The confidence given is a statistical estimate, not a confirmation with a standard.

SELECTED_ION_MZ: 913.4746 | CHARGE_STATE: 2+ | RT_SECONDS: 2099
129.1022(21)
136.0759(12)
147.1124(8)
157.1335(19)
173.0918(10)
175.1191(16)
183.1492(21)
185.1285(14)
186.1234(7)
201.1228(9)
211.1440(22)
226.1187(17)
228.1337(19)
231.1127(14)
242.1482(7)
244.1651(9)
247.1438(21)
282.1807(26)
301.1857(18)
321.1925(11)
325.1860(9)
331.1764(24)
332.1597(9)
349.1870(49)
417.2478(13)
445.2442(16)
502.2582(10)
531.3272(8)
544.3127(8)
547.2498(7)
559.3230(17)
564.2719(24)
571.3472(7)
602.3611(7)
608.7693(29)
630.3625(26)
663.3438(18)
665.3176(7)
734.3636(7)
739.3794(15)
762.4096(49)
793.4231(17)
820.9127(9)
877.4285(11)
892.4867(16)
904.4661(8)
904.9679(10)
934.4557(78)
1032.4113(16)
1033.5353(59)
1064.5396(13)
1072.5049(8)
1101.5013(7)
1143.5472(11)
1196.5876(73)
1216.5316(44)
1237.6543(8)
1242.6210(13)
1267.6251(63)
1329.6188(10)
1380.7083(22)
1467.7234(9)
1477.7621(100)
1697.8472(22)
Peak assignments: 136.0759: imm. Y, 157.1335: internal LA-CO, 175.1191: y1, 183.1492: internal PL-CO, 185.1285: internal LA, 186.1234: b2, 211.1440: internal PL, 282.1807: internal PLA, 321.1925: a3, 331.1764: b3-H2O, 332.1597: b3-NH3, 349.1870: b3, 445.2442: internal YPLA, 531.3272: a5, 544.3127: internal PLAYV, 547.2498: y6-NH3, 559.3230: b5, 564.2719: y6, 602.3611: a6, 630.3625: b6, 663.3438: y7, 739.3794: b15++, 762.4096: y8, 793.4231: b7, 820.9127: y16++, 877.4285: y9, 892.4867: b8, 904.4661: precursor-H2O++, 904.9679: precursor-NH3++, 934.4557: y10, 1033.5353: y11, 1064.5396: b10, 1196.5876: y12, 1267.6251: y13, 1380.7083: y14, 1477.7621: b15, 1697.8472: y17
Best candidate: KGYPLAYVGDVVGTGSSR
Certainty: very high, 99%
Elemental formula: C81H128N22O26; Share of listed intensity explained: 72%; Bond coverage: 14 of 17; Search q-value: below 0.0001; Observed mass: 1824.935 Da; Order not fixed by the main ion series: G13-G15

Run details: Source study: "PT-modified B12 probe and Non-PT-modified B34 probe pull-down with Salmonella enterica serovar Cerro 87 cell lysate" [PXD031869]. Organism: Salmonella enterica subsp. enterica serovar Cerro. Recorded for this sample: strain: Cerro 87; material: cell lysate pull-down; medium: LB; treatment: PT-modified DNA probe B12 pull-down. Peptides were generated by digestion with trypsin. Instrument of acquisition: Q Exactive.